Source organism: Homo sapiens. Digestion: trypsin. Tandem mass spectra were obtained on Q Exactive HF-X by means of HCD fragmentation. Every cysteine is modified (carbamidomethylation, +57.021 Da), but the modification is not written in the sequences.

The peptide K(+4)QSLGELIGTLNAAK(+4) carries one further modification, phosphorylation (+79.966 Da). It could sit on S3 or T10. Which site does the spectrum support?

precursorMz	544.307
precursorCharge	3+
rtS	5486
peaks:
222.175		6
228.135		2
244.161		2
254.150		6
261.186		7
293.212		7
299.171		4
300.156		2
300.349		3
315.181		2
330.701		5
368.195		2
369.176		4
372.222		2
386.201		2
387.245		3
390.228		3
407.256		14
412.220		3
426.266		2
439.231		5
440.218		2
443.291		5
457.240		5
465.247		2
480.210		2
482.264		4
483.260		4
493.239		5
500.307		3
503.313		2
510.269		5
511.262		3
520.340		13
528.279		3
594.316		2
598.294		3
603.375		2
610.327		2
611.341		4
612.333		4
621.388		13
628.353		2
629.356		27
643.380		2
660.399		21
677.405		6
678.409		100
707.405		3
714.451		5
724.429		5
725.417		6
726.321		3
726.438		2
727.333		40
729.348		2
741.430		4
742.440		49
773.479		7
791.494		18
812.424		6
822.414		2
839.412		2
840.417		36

Placement on S3 fits y7 at 678.409, b6 at 727.333 and b7 at 840.417; placement on T10 does not. Result: site S3, K(+4)QS(ph)LGELIGTLNAAK(+4).

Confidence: confident, 99%
Fragment ions: y2 = 222.175, int(LN) = 228.135, b2-NH3 = 244.161, b2 = 261.186, y3 = 293.212, int(LNA) = 299.171, int(LGE) = 300.156, b6-H3PO4^2 = 315.181, y7-H2O^2 = 330.701, int(GTLN) = 386.201, y8-H2O^2 = 387.245, y4-NH3 = 390.228, y4 = 407.256, b4-H3PO4 = 443.291, y5-NH3 = 503.313, y5 = 520.340, b5 = 598.294, y6-H2O = 603.375, y6 = 621.388, b6-H3PO4 = 629.356, y7-H2O = 660.399, y7 = 678.409, b6 = 727.333, b7-H3PO4 = 742.440, y8-H2O = 773.479, y8 = 791.494, a7 = 812.424, b7-H2O = 822.414, b7 = 840.417